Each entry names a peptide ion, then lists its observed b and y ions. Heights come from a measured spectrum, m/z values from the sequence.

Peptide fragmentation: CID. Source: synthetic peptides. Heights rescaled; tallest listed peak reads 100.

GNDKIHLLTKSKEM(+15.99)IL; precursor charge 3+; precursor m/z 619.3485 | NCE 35
245.186  16% = y2
264.642  3% = b5^2
287.099  12% = b3
325.183  7% = y5^2
333.172  18% = b6^2
389.714  57% = b7^2
392.221  10% = y3
415.194  26% = b4
432.747  28% = y7^2
446.256  40% = b8^2
483.270  33% = y8^2
496.780  42% = b9^2
521.264  22% = y4
528.278  39% = b5
539.812  94% = y9^2
560.827  79% = b10^2
596.354  67% = y10^2
604.343  68% = b11^2
649.359  12% = y5
664.884  83% = y11^2
665.337  83% = b6
668.391  20% = b12^2
721.426  76% = y12^2
732.912  24% = b13^2
736.391  62% = y6
778.421  44% = b7
785.473  52% = y13^2
806.430  76% = b14^2
842.987  29% = y14^2
862.972  100% = b15^2
864.486  38% = y7
891.505  26% = b8
965.534  52% = y8
992.552  25% = b9
1078.618  12% = y9
1120.647  2% = b10
1191.702  2% = y10
1328.761  1% = y11

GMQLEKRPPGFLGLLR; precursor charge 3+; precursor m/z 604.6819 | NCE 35
175.119  1% = y1
189.069  2% = b2
201.147  1% = y3^2
286.200  1% = y5^2
288.203  1% = y2
317.128  9% = b3
344.178  1% = b6^2
359.734  1% = y6^2
388.245  1% = y7^2
401.287  2% = y3
422.229  3% = b7^2
430.212  4% = b4
436.771  2% = y8^2
458.309  5% = y4
470.755  1% = b8^2
485.298  16% = y9^2
519.282  1% = b9^2
547.792  6% = b10^2
559.254  5% = b5
563.348  16% = y10^2
571.393  5% = y5
621.327  2% = b11^2
627.396  80% = y11^2
677.869  2% = b12^2
687.349  1% = b6
691.917  75% = y12^2
706.379  2% = b13^2
718.461  4% = y6
748.459  100% = y13^2
762.921  7% = b14^2
775.482  5% = y7
812.488  47% = y14^2
819.463  10% = b15^2
843.451  5% = b7
872.535  3% = y8
878.009  4% = y15^2
940.503  1% = b8
969.588  11% = y9
1037.556  1% = b9
1094.578  1% = b10
1125.689  1% = y10
1241.646  1% = b11
1253.784  1% = y11
1354.730  1% = b12

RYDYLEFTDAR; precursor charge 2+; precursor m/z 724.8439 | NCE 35
246.156  40% = y2
305.153  1% = y5^2
320.172  1% = b2
356.177  1% = b5^2
361.183  1% = y3
420.698  1% = b6^2
426.217  1% = y7^2
435.199  20% = b3
462.231  1% = y4
494.232  1% = b7^2
544.756  1% = b8^2
565.262  1% = y9^2
598.262  1% = b4
609.299  9% = y5
637.788  1% = b10^2
646.793  1% = y10^2
711.346  3% = b5
738.342  1% = y6
840.389  11% = b6
851.426  2% = y7
987.457  2% = b7
1014.489  28% = y8
1088.505  1% = b8
1129.516  2% = y9
1203.532  100% = b9
1274.569  3% = b10
1292.579  4% = y10

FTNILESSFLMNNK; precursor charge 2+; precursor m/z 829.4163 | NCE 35
249.123  2% = b2
261.156  5% = y2
363.166  17% = b3
375.199  56% = y3
427.215  7% = y7^2
476.250  36% = b4
506.239  54% = y4
535.253  4% = y9^2
589.334  36% = b5
619.323  54% = y5
648.337  7% = y11^2
705.358  16% = y12^2
718.377  38% = b6
766.392  57% = y6
805.409  40% = b7
853.424  41% = y7
892.441  13% = b8
940.456  80% = y8
1039.510  14% = b9
1069.498  100% = y9
1152.594  38% = b10
1182.582  96% = y10
1283.634  33% = b11
1295.666  11% = y11
1397.677  13% = b12
1409.709  6% = y12
1510.757  3% = y13
1511.720  9% = b13

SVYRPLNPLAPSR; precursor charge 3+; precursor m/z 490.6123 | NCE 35
175.119  1% = y1
180.106  1% = y3^2
187.108  6% = b2
215.624  1% = y4^2
253.640  1% = b4^2
262.151  1% = y2
272.166  1% = y5^2
302.166  1% = b5^2
320.692  27% = y6^2
350.171  1% = b3
358.708  1% = b6^2
359.204  13% = y3
377.714  2% = y7^2
415.730  7% = b7^2
430.241  22% = y4
434.256  1% = y8^2
464.256  17% = b8^2
482.782  1% = y9^2
506.272  1% = b4
520.798  12% = b9^2
543.325  2% = y5
556.317  13% = b10^2
560.833  2% = y10^2
603.325  1% = b5
604.843  1% = b11^2
640.378  8% = y6
642.365  100% = y11^2
648.359  1% = b12^2
691.899  1% = y12^2
716.409  1% = b6
754.421  1% = y7
830.452  12% = b7
867.505  1% = y8
927.505  1% = b8
964.557  1% = y9
1040.589  1% = b9
1111.626  1% = b10
1120.659  1% = y10